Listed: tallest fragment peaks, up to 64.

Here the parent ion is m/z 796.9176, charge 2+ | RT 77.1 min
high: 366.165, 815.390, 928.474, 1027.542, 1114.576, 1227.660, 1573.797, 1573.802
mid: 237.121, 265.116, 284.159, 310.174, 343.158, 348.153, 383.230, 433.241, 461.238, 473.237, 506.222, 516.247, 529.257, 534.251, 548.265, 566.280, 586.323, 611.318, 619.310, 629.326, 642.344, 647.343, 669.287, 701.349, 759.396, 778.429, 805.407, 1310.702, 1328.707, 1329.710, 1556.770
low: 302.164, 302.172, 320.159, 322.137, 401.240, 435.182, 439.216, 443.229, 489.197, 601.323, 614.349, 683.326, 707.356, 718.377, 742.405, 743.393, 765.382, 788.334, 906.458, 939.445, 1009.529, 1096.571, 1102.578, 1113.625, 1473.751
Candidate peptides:
- TYTLSVINDLYYK (very high)
Monoisotopic mass: 1591.8134 Da | Precursor mass error: +4.6 ppm | Intensity explained: 68% | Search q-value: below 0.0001 | Protein match: Uncharacterized LOC115179321 (LOC115179321, A0A674BDS6)
Fragment matches:
| m/z | ion |
|---|---|
| 310.174 | y2+ |
| 473.237 | y3+ |
| 586.323 | y4+ |
| 701.349 | y5+ |
| 815.390 | y6+ |
| 928.474 | y7+ |
| 1027.542 | y8+ |
| 1114.576 | y9+ |
| 1227.660 | y10+ |
| 1328.707 | y11+ |
| 265.116 | b2+ |
| 366.165 | b3+ |
| 566.280 | b5+ |
| 778.429 | b7+ |
| 1009.529 | y8-H2O+ |
| 1096.571 | y9-H2O+ |
| 1310.702 | y11-H2O+ |
| 1473.751 | y12-H2O+ |
| 348.153 | b3-H2O+ |
| 461.238 | b4-H2O+ |
| 548.265 | b5-H2O+ |
| 647.343 | b6-H2O+ |
| 1102.578 | b10-H2O+ |
| 237.121 | a2+ |
| 284.159 | int. TLS-H2O |
| 302.172 | int. TLS |
| 343.158 | int. IND |
| 401.240 | int. TLSV |
| 506.222 | int. NDLY |

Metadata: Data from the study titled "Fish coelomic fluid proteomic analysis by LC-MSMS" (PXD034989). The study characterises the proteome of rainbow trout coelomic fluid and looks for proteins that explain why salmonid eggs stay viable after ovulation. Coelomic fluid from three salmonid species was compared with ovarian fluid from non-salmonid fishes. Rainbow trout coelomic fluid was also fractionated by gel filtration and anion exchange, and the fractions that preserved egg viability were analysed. The peptides come from proteins digested with trypsin. MS instrument: timsTOF Pro.